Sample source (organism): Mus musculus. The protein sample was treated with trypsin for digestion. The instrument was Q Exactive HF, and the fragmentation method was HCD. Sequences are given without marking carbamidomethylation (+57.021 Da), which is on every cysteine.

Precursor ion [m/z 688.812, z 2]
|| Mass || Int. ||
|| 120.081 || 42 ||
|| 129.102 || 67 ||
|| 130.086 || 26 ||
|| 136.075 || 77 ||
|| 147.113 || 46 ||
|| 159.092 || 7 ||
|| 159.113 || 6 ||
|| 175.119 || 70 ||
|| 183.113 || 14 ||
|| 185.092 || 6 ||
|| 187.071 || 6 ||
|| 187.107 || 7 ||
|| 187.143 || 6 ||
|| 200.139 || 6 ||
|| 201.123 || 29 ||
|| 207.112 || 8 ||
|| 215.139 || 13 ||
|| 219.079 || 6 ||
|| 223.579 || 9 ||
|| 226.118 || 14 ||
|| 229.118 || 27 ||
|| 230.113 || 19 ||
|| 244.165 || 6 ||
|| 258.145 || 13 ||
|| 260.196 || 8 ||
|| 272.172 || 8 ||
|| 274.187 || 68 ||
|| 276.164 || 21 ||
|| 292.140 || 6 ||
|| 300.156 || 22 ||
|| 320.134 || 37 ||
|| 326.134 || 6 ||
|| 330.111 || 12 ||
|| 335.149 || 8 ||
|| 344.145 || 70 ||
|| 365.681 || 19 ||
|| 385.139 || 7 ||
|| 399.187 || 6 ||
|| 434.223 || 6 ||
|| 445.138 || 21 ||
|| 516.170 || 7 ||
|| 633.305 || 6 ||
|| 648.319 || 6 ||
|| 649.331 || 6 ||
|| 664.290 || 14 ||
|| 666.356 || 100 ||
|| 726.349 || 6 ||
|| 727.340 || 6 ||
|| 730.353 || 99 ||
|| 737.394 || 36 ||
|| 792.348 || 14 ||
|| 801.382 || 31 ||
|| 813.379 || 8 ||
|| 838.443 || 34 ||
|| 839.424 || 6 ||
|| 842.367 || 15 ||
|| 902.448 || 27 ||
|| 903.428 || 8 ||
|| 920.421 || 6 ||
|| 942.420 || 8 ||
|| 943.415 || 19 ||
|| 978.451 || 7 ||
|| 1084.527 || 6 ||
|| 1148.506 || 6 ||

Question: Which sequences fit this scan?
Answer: IDDMTAPPM(ox)DVR (99%)

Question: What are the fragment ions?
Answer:
y1	175.119
a2	201.123
b2	229.118
y2	274.187
b3-H2O	326.134
b3	344.145
y6(2+)	365.681
y5	633.305
y6-CH4SO	666.356
y6	730.353
y7-CH4SO	737.394
y8-CH4SO	838.443
y10	1148.506

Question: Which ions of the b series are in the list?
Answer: b2 and b3.